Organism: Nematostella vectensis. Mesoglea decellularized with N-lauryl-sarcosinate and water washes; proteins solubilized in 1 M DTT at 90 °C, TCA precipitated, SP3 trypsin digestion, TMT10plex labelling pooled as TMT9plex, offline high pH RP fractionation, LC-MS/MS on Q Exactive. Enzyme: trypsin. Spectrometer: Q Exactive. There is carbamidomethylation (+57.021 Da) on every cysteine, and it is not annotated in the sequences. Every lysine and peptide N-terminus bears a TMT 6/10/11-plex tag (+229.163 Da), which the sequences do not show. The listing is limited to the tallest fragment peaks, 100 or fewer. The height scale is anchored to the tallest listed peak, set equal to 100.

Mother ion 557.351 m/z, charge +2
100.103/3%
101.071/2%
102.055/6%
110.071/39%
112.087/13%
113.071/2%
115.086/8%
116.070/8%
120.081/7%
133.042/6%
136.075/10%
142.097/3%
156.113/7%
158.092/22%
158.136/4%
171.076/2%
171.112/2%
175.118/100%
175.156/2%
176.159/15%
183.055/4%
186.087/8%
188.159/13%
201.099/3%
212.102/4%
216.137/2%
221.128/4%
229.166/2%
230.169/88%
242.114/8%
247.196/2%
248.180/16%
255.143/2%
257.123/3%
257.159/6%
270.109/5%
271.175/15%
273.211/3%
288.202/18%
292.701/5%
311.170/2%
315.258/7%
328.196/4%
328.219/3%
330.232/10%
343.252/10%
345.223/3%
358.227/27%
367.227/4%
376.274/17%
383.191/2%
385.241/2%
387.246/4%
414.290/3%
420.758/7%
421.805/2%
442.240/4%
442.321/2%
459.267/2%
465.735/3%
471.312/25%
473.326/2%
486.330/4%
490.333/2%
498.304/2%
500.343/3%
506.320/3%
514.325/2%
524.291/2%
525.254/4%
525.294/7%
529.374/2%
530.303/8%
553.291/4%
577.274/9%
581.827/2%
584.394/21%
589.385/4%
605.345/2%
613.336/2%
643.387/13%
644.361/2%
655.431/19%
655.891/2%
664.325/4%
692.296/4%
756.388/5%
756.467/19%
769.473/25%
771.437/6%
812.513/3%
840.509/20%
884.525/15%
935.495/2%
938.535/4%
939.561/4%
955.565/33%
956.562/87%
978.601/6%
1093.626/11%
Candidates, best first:
1. QIIANAVR (99%)
PTMs: only the fixed ones; Molecular formula: C46[13C]4H89N14[15N]O13; Theoretical neutral mass: 1112.6869 Da; Share of listed intensity explained: 44%; Cleavages seen: 7 of 7; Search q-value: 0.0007; Source protein: AAA+ ATPase domain-containing protein (NEMVEDRAFT_v1g244806, A7SF03); Position in protein: 1115-1122; Order not fixed by the main ion series: none
Peak annotations: 101.07 Q immonium, 112.09 R-NH3 immonium, 158.09 y1-NH3, 175.12 y1, 230.17 intact tag, 257.12 internal ANA, 257.16 y2-NH3, 328.20 y3-NH3, 330.23 a1, 345.22 y3, 358.23 b1, 442.24 y4-NH3, 459.27 y4, 471.31 b2, 530.30 y5, 584.39 b3, 643.39 y6, 655.43 b4, 756.47 y7, 769.47 b5, 812.51 a6, 840.51 b6